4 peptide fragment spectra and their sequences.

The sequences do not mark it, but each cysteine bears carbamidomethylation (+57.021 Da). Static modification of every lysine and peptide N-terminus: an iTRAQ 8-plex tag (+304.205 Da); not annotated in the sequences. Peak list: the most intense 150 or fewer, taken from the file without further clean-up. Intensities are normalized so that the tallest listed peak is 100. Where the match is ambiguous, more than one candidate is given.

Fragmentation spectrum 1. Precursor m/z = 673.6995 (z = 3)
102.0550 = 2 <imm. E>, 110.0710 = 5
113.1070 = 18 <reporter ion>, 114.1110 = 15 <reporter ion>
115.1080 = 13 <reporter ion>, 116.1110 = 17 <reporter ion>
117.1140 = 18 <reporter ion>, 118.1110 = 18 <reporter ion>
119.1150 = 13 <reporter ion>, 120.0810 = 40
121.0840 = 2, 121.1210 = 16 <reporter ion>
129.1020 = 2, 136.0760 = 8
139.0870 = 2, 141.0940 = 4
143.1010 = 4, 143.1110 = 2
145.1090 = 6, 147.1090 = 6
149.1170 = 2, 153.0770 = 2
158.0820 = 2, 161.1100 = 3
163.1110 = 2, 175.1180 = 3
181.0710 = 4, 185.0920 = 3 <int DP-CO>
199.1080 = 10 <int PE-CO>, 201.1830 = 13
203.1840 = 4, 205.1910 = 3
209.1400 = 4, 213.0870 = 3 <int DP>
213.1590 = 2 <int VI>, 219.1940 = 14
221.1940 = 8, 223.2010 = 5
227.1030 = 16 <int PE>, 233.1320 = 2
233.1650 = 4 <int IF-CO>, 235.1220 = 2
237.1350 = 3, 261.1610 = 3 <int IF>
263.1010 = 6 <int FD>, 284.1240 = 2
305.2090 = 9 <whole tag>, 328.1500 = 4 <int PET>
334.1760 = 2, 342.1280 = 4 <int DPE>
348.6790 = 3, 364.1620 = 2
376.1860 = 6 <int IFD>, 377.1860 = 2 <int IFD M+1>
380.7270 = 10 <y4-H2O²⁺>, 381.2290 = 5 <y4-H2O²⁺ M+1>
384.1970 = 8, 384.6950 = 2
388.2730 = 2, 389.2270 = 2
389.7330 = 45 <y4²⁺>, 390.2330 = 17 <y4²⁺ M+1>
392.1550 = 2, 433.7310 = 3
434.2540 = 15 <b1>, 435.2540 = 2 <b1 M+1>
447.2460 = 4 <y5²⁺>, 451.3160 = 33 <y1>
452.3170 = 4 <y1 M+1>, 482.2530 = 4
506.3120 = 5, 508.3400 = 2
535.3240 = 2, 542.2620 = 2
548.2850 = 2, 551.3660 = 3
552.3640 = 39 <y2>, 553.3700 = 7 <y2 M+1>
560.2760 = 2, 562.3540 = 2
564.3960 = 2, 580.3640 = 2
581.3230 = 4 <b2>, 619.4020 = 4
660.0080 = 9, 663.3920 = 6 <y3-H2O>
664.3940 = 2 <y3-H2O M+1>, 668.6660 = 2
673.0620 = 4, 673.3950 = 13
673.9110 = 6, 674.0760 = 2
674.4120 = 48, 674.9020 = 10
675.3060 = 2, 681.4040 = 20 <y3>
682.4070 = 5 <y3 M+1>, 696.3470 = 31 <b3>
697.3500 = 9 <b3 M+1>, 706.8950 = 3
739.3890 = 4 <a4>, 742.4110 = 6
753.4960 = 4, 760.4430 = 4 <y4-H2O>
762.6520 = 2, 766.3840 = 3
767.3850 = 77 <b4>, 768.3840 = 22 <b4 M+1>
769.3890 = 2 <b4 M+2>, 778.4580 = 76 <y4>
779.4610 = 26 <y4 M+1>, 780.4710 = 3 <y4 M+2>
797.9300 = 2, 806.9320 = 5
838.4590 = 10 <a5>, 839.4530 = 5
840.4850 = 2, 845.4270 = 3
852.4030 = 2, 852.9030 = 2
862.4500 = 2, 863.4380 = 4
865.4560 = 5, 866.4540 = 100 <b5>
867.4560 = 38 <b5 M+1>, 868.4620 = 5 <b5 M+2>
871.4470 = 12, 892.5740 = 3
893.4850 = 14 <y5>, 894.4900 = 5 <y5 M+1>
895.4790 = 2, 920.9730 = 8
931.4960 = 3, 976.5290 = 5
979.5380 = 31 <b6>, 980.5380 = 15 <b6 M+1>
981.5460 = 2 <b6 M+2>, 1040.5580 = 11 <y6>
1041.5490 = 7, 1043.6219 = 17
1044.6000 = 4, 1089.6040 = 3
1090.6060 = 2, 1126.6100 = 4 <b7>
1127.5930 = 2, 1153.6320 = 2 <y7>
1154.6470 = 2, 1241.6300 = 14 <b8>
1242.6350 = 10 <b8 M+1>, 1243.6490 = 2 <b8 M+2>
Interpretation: EFDAVIFDPETK - 99%
Modifications: only the fixed ones
Calculated monoisotopic mass: 2018.0822 Da
Precursor mass error: -2.7 ppm

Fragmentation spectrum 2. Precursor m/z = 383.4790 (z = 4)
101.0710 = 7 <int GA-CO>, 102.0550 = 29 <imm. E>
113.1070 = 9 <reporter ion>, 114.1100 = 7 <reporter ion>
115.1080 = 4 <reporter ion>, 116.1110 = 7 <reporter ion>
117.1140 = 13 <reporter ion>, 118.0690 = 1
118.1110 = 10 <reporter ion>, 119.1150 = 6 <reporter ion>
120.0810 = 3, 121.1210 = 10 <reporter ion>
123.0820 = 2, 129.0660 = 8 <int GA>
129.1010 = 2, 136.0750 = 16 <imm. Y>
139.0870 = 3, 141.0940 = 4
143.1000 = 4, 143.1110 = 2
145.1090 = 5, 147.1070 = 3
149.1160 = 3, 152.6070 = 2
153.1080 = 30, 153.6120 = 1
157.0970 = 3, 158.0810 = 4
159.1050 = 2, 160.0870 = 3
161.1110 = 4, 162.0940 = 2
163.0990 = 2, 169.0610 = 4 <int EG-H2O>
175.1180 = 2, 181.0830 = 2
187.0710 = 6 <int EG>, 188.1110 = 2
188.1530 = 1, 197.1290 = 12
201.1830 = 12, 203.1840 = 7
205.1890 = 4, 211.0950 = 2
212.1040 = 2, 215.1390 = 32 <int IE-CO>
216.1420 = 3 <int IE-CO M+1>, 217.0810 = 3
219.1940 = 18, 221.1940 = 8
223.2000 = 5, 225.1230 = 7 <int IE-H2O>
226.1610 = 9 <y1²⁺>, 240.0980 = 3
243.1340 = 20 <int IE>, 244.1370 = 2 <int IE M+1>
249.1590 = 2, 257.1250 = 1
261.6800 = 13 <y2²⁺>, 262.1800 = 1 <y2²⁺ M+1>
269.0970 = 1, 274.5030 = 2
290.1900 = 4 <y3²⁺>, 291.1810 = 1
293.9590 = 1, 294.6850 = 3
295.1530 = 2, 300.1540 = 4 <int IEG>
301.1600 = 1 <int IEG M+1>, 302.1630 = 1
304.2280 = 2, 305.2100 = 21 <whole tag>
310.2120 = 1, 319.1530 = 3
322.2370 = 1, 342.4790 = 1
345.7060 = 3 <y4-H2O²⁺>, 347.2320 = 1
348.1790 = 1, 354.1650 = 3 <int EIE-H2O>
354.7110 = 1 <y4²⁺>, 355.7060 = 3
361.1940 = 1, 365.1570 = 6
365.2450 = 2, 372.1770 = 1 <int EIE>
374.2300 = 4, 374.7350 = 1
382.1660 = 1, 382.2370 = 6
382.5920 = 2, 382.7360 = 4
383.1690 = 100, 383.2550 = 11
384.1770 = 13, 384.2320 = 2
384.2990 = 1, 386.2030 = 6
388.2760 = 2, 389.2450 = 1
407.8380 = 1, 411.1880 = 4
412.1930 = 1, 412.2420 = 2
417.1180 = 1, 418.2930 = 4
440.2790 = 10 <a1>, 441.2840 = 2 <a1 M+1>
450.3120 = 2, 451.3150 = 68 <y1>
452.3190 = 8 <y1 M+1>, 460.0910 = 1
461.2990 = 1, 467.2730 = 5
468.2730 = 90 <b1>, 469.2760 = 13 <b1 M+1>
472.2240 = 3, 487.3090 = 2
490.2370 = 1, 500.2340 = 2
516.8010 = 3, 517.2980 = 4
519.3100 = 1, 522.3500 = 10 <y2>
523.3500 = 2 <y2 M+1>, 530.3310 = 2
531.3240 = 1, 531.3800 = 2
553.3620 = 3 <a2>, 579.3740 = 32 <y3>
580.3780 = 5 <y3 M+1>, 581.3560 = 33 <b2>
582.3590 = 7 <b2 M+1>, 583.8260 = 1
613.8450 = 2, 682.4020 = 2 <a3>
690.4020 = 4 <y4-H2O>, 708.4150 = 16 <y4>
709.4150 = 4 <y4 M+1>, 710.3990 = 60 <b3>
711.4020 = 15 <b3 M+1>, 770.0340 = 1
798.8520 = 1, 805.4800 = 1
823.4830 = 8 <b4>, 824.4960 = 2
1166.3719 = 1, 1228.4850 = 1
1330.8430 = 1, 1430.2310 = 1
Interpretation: YIEIEGAK - 99%
Modifications: only the fixed ones
Calculated monoisotopic mass: 1529.8915 Da
Precursor mass error: -3.0 ppm

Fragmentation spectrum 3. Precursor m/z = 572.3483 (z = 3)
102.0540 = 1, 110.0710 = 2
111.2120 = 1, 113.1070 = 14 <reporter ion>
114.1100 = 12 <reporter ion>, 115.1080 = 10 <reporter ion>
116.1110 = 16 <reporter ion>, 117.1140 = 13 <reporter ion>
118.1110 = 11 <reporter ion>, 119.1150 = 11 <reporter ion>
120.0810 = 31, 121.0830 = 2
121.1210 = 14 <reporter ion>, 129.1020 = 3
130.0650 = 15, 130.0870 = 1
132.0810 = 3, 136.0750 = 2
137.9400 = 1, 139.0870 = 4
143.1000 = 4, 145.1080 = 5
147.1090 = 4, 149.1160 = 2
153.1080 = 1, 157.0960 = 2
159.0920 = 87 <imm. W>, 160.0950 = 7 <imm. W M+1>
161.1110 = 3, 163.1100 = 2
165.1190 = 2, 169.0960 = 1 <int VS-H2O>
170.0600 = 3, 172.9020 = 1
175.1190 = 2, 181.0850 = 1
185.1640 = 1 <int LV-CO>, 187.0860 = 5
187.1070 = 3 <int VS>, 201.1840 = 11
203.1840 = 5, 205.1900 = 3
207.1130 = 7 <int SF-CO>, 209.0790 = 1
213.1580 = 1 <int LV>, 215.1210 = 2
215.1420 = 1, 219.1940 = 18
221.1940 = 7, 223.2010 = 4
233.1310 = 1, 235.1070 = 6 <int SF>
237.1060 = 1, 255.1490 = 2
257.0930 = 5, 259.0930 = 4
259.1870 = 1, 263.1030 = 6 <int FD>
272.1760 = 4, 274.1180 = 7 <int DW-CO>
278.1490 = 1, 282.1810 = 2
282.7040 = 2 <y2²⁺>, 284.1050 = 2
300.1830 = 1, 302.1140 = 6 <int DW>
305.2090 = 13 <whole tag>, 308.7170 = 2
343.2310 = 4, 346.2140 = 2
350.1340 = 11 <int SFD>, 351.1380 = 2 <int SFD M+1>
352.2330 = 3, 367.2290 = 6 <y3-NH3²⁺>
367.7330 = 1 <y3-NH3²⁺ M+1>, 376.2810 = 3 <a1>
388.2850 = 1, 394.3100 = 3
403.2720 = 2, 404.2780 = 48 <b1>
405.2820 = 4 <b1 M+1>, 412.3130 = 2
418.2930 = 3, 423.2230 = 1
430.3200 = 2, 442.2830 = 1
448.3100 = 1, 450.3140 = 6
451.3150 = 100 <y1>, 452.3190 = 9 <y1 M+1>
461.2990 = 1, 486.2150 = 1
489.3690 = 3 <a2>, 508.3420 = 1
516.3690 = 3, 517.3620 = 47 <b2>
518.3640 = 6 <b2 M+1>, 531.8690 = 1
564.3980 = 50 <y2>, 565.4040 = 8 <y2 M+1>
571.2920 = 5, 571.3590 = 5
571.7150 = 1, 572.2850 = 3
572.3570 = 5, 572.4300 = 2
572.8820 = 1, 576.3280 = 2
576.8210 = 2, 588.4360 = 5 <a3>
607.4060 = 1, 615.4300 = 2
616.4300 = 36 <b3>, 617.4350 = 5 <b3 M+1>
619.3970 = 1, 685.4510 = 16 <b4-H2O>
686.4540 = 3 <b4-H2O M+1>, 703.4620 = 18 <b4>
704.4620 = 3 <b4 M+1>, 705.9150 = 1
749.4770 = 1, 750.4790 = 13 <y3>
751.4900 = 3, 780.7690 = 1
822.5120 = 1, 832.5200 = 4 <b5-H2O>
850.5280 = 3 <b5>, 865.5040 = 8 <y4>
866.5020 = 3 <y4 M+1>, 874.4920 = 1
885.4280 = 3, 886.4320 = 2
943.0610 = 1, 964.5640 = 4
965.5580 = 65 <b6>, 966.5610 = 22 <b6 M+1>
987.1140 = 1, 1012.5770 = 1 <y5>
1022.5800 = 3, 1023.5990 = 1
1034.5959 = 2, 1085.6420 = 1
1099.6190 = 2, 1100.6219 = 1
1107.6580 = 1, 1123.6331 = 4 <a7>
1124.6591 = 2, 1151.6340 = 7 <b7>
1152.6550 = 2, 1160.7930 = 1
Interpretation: VLVSFDWLK - 99%
Modifications: only the fixed ones
Calculated monoisotopic mass: 1714.0279 Da
Precursor mass error: -2.8 ppm

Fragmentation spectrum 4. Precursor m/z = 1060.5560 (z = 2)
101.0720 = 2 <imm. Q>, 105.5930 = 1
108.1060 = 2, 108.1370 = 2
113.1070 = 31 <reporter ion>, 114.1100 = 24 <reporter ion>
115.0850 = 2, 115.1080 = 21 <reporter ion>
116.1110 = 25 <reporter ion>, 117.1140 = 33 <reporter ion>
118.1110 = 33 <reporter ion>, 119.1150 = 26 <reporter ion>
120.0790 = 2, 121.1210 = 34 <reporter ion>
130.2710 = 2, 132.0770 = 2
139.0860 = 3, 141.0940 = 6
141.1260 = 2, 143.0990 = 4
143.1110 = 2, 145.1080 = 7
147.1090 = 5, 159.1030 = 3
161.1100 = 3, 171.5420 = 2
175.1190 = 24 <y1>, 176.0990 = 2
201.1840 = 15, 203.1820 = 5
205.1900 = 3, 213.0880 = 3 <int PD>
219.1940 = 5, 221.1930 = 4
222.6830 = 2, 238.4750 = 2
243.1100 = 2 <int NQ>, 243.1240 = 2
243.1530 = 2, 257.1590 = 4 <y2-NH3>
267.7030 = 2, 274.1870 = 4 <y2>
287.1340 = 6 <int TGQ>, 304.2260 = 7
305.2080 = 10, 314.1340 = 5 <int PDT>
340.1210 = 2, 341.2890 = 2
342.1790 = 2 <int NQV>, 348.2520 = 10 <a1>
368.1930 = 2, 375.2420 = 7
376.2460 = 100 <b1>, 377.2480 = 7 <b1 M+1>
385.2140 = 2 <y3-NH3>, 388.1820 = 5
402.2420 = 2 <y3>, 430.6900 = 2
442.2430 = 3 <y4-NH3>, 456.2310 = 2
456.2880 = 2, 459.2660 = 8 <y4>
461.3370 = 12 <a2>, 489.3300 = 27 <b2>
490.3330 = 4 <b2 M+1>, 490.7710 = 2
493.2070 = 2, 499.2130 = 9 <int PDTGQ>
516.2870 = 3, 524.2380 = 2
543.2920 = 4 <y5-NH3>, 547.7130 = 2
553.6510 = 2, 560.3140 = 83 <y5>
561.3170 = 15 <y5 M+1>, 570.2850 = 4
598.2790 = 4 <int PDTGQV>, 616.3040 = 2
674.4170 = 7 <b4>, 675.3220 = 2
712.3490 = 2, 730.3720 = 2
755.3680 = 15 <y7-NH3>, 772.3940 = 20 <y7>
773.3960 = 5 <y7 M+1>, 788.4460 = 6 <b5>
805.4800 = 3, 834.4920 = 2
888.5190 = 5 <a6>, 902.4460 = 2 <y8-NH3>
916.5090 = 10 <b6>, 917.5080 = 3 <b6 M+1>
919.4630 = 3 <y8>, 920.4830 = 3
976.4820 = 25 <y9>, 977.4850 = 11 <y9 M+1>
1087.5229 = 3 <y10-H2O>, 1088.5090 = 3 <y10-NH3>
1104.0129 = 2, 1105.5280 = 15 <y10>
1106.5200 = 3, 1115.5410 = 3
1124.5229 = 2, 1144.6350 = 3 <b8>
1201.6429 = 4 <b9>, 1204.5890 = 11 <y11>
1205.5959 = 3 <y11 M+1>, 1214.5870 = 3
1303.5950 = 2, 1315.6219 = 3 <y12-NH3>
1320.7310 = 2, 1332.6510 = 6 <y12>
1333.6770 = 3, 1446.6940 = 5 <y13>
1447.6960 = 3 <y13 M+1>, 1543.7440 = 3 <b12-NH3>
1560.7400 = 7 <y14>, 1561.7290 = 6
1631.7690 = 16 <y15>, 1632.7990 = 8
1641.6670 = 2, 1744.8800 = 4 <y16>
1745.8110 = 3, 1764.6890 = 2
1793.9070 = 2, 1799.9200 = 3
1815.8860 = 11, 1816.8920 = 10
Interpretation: AIANNQVEGFPDTGQVR - 99%
Modifications: only the fixed ones
Calculated monoisotopic mass: 2119.0965 Da
Precursor mass error: +0.5 ppm

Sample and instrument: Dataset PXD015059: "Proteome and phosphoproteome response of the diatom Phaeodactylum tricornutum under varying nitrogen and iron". Sampled organism(s): Phaeodactylum tricornutum. The digestion used trypsin. Spectrometer: LTQ Orbitrap Velos.